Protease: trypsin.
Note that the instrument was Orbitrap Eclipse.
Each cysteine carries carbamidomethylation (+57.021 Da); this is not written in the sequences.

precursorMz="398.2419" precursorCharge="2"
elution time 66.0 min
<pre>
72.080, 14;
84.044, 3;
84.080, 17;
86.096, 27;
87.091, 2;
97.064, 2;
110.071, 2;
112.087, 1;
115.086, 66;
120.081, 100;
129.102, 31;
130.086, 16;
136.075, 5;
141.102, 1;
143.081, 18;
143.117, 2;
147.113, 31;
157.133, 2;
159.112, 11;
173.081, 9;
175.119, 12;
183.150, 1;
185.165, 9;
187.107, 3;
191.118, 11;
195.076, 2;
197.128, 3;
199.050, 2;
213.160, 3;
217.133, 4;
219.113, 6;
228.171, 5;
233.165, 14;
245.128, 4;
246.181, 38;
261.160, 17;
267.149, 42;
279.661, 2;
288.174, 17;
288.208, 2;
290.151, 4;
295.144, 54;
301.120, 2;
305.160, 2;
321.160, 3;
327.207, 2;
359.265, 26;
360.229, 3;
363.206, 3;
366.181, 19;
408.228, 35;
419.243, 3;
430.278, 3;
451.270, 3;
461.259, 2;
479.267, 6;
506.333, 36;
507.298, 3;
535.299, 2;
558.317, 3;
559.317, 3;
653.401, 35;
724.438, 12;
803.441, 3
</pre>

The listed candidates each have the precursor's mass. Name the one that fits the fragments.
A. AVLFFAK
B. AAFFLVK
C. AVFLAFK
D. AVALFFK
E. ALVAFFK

The answer is B, AAFFLVK.

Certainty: 99%
Peak assignments:
* 72.080 = Imm-V
* 84.080 = Imm-K-NH3
* 86.096 = Imm-L/I
* 115.086 = a2+
* 120.081 = Imm-F
* 129.102 = y1-H2O+
* 130.086 = y1-NH3+
* 143.081 = b2+
* 147.113 = y1+
* 185.165 = LV-CO internal
* 191.118 = AF-CO internal
* 213.160 = LV internal
* 219.113 = AF internal
* 228.171 = y2-H2O+
* 233.165 = FL-CO internal
* 246.181 = y2+
* 261.160 = FL internal
* 267.149 = FF-CO internal
* 290.151 = b3+
* 295.144 = FF internal
* 327.207 = y5++
* 359.265 = y3+
* 360.229 = FLV internal
* 366.181 = AFF internal
* 408.228 = FFL internal
* 479.267 = AFFL internal
* 506.333 = y4+
* 507.298 = FFLV internal
* 653.401 = y5+
* 724.438 = y6+